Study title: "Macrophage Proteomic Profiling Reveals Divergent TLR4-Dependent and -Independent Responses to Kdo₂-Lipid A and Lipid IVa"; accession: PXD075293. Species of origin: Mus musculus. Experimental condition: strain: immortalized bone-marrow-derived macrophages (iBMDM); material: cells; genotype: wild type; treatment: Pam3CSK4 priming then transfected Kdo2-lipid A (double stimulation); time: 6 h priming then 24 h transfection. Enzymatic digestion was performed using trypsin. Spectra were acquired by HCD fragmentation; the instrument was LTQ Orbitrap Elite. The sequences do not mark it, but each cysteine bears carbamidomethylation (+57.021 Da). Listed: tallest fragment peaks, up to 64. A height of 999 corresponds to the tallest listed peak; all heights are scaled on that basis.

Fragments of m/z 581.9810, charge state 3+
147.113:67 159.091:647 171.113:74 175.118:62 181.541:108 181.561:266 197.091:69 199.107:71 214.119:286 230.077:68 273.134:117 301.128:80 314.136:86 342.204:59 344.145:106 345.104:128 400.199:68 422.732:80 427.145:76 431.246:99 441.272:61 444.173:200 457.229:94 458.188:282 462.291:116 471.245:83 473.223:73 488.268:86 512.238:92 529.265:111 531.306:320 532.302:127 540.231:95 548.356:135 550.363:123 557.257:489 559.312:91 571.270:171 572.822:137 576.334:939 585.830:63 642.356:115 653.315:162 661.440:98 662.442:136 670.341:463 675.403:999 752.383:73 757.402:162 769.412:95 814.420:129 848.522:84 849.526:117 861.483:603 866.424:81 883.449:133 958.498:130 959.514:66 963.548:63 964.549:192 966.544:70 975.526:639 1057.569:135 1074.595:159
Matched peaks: 147.113 is y1 +K, 462.291 is y4 +TTL, 576.334 is y5 +N, 675.403 is y6 +V, 861.483 is y7 +W, 431.246 is y7²⁺, 975.526 is y8 +N, 488.268 is y8²⁺, 1074.595 is y9 +V, 214.119 is b2 +VN, 444.173 is b4 +DD, 557.257 is b5 +I, 670.341 is b6 +I, 769.412 is b7 +V, 883.449 is b8 +N, 559.312 is y5-NH3, 422.732 is y7-NH3²⁺, 958.498 is y8-NH3, 1057.569 is y9-NH3, 585.830 is y10-NH3²⁺, 757.402 is y13-NH3²⁺, 814.420 is y14-NH3²⁺, 197.091 is b2-NH3, 427.145 is b4-NH3, 540.231 is b5-NH3, 653.315 is b6-NH3, 752.383 is b7-NH3, 866.424 is b8-NH3, 529.265 is a5, 230.077 is int ND, 273.134 is int NW-CO, 301.128 is int NW, 342.204 is int DII, 344.145 is int DDI, 345.104 is int NDD, 400.199 is int VNW, 441.272 is int DIIV, 457.229 is int DDII, 458.188 is int NDDI, 159.091 is W immonium
Ranked matches:
1) VNDDIIVNWVNTTLK (0.99)
Mods: none; Formula: C78H126N20O25; Theoretical neutral mass: 1742.9203 Da; Error: +0.5 ppm; Intensity explained: 75%; Backbone bonds with an ion: 10 of 14; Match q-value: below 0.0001; Source protein: Plastin-2 (Lcp1, Q61233); Neutral mass: 1742.921 Da; Residues the ladder does not order: V1-N2, T12-L14